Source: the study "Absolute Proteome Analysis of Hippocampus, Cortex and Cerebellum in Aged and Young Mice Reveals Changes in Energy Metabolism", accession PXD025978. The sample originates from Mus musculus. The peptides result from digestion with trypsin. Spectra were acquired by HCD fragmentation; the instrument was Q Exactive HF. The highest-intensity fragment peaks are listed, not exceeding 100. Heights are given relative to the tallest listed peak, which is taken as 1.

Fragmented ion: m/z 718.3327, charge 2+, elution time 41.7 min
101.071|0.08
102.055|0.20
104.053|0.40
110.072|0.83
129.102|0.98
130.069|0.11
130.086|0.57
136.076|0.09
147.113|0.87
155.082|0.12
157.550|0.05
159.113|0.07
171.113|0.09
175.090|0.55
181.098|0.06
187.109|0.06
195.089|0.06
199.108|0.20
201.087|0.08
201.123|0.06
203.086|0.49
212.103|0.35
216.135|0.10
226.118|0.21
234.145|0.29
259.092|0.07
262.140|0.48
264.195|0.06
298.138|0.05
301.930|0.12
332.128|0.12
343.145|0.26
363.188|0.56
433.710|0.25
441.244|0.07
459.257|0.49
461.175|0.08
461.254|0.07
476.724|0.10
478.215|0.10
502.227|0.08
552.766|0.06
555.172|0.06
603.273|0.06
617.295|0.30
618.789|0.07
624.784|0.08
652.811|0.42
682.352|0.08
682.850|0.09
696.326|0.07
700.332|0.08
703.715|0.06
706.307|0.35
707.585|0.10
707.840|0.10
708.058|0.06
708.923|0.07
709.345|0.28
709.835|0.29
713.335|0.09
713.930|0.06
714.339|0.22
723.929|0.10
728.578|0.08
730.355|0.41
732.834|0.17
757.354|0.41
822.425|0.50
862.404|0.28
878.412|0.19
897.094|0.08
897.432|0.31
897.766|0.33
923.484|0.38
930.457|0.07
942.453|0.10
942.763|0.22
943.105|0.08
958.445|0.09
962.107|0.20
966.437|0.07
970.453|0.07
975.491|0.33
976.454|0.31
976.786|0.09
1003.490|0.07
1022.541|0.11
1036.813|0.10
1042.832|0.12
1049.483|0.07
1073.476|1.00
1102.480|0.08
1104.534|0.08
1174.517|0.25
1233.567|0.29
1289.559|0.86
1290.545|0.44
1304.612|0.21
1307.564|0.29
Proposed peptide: MAEELRPMDTDK (99%)
Calculated monoisotopic mass: 1434.6483 Da; Share of listed intensity explained: 49%; Bonds covered: 10 of 11; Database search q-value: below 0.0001; Order not shown by the fragments: P7-M8
Fragment matches: immonium E (102.055); immonium M (104.053); y1-H2O (129.102); y1-NH3 (130.086); y1 (147.113); a2 (175.090); internal AE (201.087); b2 (203.086); internal EE (259.092); y2 (262.140); b3 (332.128); y3 (363.188); b4 (461.175); y4 (478.215); y9^2+ (552.766); y10^2+ (617.295); y11^2+ (652.811); y6 (706.307); b6-NH3 (713.335); b6 (730.355); y7 (862.404); a8 (930.457); b8 (958.445); y8 (975.491); b9 (1073.476); y9 (1104.534); b10 (1174.517); y10 (1233.567); b11 (1289.559); y11 (1304.612)